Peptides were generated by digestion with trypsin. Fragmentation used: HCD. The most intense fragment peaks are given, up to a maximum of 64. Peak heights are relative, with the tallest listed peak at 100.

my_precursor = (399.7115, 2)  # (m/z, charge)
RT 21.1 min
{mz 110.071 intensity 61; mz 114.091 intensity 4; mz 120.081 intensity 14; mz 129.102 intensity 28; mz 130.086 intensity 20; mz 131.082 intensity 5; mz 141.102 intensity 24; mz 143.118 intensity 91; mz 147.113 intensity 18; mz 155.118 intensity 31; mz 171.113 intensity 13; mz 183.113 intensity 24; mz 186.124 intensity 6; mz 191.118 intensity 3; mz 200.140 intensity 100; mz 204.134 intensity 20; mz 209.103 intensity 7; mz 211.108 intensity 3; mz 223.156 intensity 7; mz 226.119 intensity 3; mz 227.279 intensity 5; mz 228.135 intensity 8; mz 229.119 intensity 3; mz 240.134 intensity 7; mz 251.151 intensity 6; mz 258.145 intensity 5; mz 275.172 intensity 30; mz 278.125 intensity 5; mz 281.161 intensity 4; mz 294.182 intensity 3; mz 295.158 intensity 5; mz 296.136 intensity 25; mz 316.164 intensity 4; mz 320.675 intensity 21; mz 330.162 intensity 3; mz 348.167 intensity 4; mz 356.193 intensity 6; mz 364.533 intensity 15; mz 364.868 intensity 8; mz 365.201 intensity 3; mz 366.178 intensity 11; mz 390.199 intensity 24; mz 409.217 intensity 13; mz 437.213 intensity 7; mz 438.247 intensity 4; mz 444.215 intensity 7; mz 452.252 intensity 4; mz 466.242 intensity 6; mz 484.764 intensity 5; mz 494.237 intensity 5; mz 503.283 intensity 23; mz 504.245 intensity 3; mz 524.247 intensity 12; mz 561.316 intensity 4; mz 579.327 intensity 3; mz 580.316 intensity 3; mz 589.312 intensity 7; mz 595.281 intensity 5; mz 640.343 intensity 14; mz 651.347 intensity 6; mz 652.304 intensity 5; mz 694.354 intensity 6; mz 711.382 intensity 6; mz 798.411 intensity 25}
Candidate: SAHIDAGK (firm)
Mods: none
Elemental formula: C33H55N11O12
Calculated mass: 797.4032 Da
Share of listed intensity explained: 46%
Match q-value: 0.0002
Cleavage: one end was not made by the enzyme
Marked peaks:
147.113  y1
204.134  y2
275.172  y3
390.199  y4
503.283  y5
640.343  y6
320.675  y6(2+)
711.382  y7
356.193  y7(2+)
296.136  b3
409.217  b4
524.247  b5
595.281  b6
652.304  b7
129.102  y1-H2O
130.086  y1-NH3
186.124  y2-H2O
258.145  y3-NH3
694.354  y7-NH3
278.125  b3-H2O
131.082  a2
798.411  precursor
366.178  int. HID
437.213  int. AHID
110.071  H immonium